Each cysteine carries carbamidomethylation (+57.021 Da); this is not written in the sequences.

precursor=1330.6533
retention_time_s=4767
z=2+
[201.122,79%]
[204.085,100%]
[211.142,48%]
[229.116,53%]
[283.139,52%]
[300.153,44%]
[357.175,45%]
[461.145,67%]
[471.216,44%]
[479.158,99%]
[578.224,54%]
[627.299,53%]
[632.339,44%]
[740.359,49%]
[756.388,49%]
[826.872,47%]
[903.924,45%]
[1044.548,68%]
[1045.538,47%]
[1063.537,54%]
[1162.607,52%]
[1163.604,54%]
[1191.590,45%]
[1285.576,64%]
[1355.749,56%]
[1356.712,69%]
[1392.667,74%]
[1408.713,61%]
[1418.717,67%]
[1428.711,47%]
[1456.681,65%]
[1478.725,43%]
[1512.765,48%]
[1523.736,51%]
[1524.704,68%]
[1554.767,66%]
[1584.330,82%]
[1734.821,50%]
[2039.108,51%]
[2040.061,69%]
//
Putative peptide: VADALTNAVAHVDDMPNALSALSDLH
Estimated probability: 85%
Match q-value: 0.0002
Species: Homo sapiens
Order not shown by the fragments: V1-A4, L5-A8, V9-H11, P16-N17, A18-L22, S23-H26
Labelled peaks: 283.139 = internal-PNA, 300.153 = internal-DAL, 357.175 = b4, 471.216 = y4, 756.388 = b8, 1045.538 = b11-18, 1063.537 = b11, 1162.607 = b12, 1163.604 = b12+i, 1392.667 = b14, 1523.736 = b15, 1734.821 = b17

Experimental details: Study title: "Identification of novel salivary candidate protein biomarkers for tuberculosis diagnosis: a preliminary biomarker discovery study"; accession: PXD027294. Sample source (organism): Homo sapiens. Experimental condition: material: saliva. The proteins had been digested by trypsin. Fragmentation by HCD; spectra measured on Q Exactive.